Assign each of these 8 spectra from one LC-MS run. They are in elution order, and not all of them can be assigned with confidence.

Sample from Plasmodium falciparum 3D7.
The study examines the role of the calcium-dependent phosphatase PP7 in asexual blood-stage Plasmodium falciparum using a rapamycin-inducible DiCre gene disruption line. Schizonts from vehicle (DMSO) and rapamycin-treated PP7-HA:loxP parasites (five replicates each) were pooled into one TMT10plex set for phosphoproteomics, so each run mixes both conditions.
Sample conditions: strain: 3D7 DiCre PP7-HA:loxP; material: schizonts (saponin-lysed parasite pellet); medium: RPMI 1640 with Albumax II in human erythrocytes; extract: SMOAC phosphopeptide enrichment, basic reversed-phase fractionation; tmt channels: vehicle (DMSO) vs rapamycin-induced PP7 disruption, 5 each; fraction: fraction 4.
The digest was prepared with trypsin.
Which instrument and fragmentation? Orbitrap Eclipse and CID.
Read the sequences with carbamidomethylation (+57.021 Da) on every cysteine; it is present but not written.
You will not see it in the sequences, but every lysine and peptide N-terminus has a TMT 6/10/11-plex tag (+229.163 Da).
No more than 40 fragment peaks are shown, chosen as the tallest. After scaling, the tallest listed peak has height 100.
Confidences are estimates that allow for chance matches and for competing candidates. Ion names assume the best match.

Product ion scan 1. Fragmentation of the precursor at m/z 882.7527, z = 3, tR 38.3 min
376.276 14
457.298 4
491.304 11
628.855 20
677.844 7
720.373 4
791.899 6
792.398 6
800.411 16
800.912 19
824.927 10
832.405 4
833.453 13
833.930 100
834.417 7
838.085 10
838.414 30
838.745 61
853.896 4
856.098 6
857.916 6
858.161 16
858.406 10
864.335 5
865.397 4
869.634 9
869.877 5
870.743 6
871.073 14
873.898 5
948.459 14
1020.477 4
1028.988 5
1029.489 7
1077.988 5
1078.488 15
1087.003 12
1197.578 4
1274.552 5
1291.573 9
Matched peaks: 376.276 [y1+] | 457.298 [b5-H3PO4++] | 491.304 [y2+] | 628.855 [b8-H3PO4++] | 677.844 [b8++] | 720.373 [y4+] | 800.411 [b11-H3PO4++] | 800.912 [b11-H3PO4++ isotope] | 834.417 [y5+] | 948.459 [y6+] | 1028.988 [b15-H3PO4++] | 1029.489 [b15-H3PO4++ isotope] | 1077.988 [b15++] | 1078.488 [b15++ isotope] | 1274.552 [y9-NH3+] | 1291.573 [y9+]
Suggested sequence: KISGS[Phospho]NNDNNDNNNDDK at M+1
Est. probability: 65%
Runners-up: KIS[Phospho]GSNNDNNDNNNDDK at M+1 (30%)

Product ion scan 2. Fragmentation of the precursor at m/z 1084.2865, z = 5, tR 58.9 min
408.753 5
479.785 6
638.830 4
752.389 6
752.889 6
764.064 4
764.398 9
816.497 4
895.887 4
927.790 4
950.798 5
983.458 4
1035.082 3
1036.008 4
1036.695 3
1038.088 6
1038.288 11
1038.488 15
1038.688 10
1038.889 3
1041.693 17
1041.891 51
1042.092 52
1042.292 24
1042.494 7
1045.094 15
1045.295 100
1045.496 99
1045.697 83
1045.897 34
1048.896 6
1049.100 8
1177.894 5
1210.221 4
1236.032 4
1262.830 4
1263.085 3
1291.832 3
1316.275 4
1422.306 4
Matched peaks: 408.753 [b3++] | 479.785 [y6++] | 638.830 [b7-H3PO4++] | 752.389 [y11++] | 752.889 [y11++ isotope] | 764.064 [y16+++] | 764.398 [y16+++ isotope] | 816.497 [b3+]
Suggested sequence: KNDS[Phospho]FEDANDDTHNVNDS[Phospho]FNNDKAENDNTNTDNNKPTR at M+1
Est. probability: 15%
Runners-up: KNDS[Phospho]FEDANDDT[Phospho]HNVNDSFNNDKAENDNTNTDNNKPTR at M+1 (5%); KNDS[Phospho]FEDAN[Deamidated]DDTHNVNDS[Phospho]FNNDKAENDNTNTDNNKPTR (5%)

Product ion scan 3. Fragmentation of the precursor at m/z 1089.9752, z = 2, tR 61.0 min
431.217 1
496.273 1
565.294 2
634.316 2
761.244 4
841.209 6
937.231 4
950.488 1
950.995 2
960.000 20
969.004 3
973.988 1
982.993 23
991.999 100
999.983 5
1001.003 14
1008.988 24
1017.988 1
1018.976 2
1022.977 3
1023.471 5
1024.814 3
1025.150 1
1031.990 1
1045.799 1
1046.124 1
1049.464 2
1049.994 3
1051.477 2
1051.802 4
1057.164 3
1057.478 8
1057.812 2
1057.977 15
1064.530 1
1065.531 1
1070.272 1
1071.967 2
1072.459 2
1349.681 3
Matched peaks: 496.273 [b2+] | 565.294 [b3-H3PO4+] | 950.488 [y5+] | 1057.478 [p-CH4SO++] | 1057.977 [p-CH4SO++ isotope] | 1064.530 [y6+] | 1065.531 [y6+ isotope]
Suggested sequence: HES[Phospho]S[Phospho]GNLNYM[Oxidation]YTK at M+1
Est. probability: 85%
Chemical formula: C82[13C]8H140N20[15N]2O34P2S | Bonds covered: 3 of 12

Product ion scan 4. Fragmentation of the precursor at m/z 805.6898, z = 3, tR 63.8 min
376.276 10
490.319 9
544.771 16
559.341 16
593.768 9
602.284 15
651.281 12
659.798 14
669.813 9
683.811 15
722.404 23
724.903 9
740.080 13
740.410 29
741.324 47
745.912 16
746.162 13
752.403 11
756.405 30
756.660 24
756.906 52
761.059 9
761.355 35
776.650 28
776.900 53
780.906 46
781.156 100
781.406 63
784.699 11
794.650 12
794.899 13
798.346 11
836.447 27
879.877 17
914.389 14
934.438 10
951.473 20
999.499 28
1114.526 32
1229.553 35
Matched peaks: 376.276 [y1+] | 490.319 [y2+] | 544.771 [y7-H3PO4++] | 559.341 [y3-H3PO4+] | 602.284 [y8-H3PO4++] | 659.798 [y9-H3PO4++] | 683.811 [b9++] | 722.404 [y4-H3PO4+] | 741.324 [b10++] | 798.346 [b11++] | 836.447 [y5-H3PO4+] | 879.877 [b12++] | 914.389 [b13-H3PO4++] | 951.473 [y6-H3PO4+] | 999.499 [b6+] | 1114.526 [b7+] | 1229.553 [b8+]
Suggested sequence: NYITYDN[Deamidated]DHDNYS[Phospho]NK
Est. probability: 90%
Chemical formula: C96[13C]8H150N23[15N]2O39P | Bonds covered: 9 of 14

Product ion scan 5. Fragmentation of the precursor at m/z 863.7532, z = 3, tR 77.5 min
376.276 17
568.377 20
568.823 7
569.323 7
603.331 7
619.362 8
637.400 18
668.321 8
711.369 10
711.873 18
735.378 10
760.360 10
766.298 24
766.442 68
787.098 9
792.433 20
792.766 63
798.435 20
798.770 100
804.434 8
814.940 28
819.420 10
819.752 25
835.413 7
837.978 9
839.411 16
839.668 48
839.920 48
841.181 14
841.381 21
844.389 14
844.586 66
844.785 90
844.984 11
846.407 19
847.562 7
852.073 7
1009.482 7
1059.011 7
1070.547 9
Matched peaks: 376.276 [y1+] | 568.823 [b6++] | 569.323 [b6++ isotope] | 603.331 [b7-H3PO4++] | 711.369 [b9-H3PO4++] | 760.360 [b9++] | 1070.547 [y7+]
Suggested sequence: KDEYAAS[Phospho]TN[Deamidated]NS[Phospho]SNLVK
Est. probability: 50%

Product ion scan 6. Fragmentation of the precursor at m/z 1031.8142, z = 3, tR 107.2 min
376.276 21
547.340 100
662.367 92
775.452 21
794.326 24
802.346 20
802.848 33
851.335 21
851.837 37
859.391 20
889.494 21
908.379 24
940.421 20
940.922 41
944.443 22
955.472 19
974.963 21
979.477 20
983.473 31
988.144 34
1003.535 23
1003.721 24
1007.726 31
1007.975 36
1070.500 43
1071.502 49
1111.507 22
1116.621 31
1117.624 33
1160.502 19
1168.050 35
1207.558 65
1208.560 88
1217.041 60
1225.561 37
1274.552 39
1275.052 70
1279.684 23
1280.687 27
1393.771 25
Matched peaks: 376.276 [y1+] | 547.340 [y3+] | 662.367 [y4+] | 775.452 [y5+] | 802.346 [b12-H3PO4++] | 802.848 [b12-H3PO4++ isotope] | 851.335 [b12++] | 851.837 [b12++ isotope] | 889.494 [y6+] | 940.421 [b14-H3PO4++] | 940.922 [b14-H3PO4++ isotope] | 955.472 [b6+] | 1003.535 [y7+] | 1070.500 [b7+] | 1071.502 [b7+ isotope] | 1116.621 [y8+] | 1117.624 [y8+ isotope] | 1207.558 [b8+] | 1208.560 [b8+ isotope] | 1279.684 [y9+] | 1280.687 [y9+ isotope]
Suggested sequence: DNYGLYDHPS[Phospho]DDLYLNNIN[Deamidated]GNK
Est. probability: 80%

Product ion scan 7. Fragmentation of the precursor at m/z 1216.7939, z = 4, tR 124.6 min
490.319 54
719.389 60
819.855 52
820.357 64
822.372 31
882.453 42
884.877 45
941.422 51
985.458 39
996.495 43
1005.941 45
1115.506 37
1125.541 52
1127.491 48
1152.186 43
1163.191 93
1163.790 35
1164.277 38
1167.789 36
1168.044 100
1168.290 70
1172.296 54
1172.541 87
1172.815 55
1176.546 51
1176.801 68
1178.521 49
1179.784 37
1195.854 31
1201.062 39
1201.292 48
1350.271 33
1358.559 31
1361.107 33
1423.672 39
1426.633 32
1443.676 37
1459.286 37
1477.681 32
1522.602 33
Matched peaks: 490.319 [y2+] | 719.389 [y4+] | 819.855 [b12++] | 820.357 [b12++ isotope] | 882.453 [y5+] | 996.495 [y6+] | 1125.541 [y7+]
Suggested sequence: GHEHLSNM[Oxidation]NEEDEIENEIKDDNFELS[Phospho]DENYNDNK at M+1
Est. probability: 40%
Runners-up: GHEHLSNM[Oxidation]N[Deamidated]EEDEIENEIKDDNFELS[Phospho]DENYNDNK (5%); GHEHLSN[Deamidated]M[Oxidation]NEEDEIENEIKDDNFELS[Phospho]DENYNDNK (5%)

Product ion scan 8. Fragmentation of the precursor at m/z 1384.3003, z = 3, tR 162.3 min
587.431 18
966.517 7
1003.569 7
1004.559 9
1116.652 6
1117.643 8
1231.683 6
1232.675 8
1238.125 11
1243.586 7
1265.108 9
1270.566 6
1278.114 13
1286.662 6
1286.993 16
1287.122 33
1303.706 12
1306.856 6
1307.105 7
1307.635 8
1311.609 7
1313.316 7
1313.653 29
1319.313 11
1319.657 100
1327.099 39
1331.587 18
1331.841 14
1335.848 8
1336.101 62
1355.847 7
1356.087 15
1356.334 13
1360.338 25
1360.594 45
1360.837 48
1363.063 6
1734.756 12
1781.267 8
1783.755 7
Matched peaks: 587.431 [b1+] | 1003.569 [y6+] | 1116.652 [y7+] | 1231.683 [y8+] | 1356.087 [y20-H2O++]
Suggested sequence: KPLS[Phospho]IEESFENS[Phospho]EESEES[Phospho]VADIQQLEEK
Est. probability: 10%
Runners-up: KPLS[Phospho]IEESFENSEES[Phospho]EES[Phospho]VADIQQLEEK (10%); KPLS[Phospho]IEES[Phospho]FENSEESEES[Phospho]VADIQQLEEK (10%); KPLS[Phospho]IEESFENS[Phospho]EES[Phospho]EESVADIQQLEEK (5%)